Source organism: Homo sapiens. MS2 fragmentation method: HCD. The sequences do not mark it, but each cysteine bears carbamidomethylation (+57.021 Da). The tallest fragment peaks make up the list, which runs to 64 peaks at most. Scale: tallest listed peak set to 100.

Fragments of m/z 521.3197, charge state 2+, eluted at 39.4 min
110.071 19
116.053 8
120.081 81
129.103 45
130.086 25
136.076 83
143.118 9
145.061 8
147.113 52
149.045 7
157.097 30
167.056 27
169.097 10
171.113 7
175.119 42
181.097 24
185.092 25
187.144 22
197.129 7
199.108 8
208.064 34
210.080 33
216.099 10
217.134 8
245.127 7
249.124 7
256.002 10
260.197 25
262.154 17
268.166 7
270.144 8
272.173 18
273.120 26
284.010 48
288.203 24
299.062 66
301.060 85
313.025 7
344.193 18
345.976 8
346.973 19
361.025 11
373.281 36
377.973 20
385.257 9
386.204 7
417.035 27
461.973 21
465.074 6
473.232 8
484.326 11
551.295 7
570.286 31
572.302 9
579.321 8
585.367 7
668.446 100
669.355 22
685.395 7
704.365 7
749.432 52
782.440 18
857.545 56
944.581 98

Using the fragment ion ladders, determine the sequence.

Taking the precursor at m/z 521.3197 with its charge of 2+, we get a neutral mass of 1040.625 Da.

Beginning at water plus a proton (19.018), read the y ions from the C-terminus:
y1 147.113: +128.095 = K
y2 260.197: +113.084 = L/I
y3 373.281: +113.084 = L/I
y 857.545: +484.264 = residues left unassigned
y 944.581: +87.036 = S
What remains between the final y ion and the whole peptide (MH+)? 97.05 = P

The b series is read from the N-terminus and starts from a proton (1.007):
b2 185.092: +184.085 = possibly P + S
b 570.286: +385.194 = residues left unassigned
b 669.355: +99.069 = V
b 782.440: +113.085 = L/I
Step from the last b ion to MH+ less water: 241.18 = possibly K + L/I

Combined: PS{385.194}VLLK. These steps give only the mass of each gap. Read L as L or I.

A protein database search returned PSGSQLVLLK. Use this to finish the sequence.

- GSQL: calculated 385.196, observed 385.194
Peptide mass: 1040.623 Da (calculated).

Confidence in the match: 0.99
Marked peaks:
147.113  y(1)+
260.197  y(2)+
373.281  y(3)+
857.545  y(8)+
944.581  y(9)+
185.092  b(2)+
570.286  b(6)+
669.355  b(7)+
782.440  b(8)+
129.103  y(1)-H2O+
130.086  y(1)-NH3+
157.097  a(2)+
273.120  int(GSQ)
386.204  int(GSQL)